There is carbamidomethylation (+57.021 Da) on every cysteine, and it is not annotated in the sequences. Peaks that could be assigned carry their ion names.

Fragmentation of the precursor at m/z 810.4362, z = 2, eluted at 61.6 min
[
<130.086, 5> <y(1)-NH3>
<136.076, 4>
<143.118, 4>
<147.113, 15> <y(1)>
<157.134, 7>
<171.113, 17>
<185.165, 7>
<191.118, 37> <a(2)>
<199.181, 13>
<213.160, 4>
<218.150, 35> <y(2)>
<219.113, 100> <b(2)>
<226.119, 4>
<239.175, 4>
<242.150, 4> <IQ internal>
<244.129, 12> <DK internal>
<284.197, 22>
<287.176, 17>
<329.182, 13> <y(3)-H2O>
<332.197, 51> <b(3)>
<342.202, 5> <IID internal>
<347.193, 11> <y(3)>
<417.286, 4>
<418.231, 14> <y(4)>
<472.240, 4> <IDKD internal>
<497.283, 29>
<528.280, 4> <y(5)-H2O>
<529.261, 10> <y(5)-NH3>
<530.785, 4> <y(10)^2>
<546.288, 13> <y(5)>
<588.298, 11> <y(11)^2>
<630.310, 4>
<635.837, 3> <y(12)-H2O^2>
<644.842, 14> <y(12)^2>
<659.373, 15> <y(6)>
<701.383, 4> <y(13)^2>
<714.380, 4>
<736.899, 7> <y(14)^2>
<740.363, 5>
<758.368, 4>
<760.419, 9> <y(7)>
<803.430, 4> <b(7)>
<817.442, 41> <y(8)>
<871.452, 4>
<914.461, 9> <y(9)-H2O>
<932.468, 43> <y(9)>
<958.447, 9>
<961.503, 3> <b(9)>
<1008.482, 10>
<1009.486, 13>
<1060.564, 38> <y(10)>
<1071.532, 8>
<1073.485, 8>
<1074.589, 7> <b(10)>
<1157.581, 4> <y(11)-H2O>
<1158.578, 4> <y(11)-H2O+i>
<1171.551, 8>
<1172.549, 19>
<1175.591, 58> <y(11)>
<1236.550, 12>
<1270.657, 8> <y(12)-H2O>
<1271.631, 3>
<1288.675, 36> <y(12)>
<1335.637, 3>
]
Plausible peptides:
1. FAIIDKDGTIQAEAK: 0.99
Modifications: none
Formula: C72H118N18O24
Calculated monoisotopic mass: 1618.8566 Da
Precursor mass error: +0.7 ppm
Taxon: Cajanus cajan
Order taken from the database: none

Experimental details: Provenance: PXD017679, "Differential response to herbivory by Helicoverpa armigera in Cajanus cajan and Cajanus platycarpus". Derived from Cajanus cajan. The sample: material: leaf. Enzyme used for proteolysis: trypsin. Source instrument: Q Exactive HF.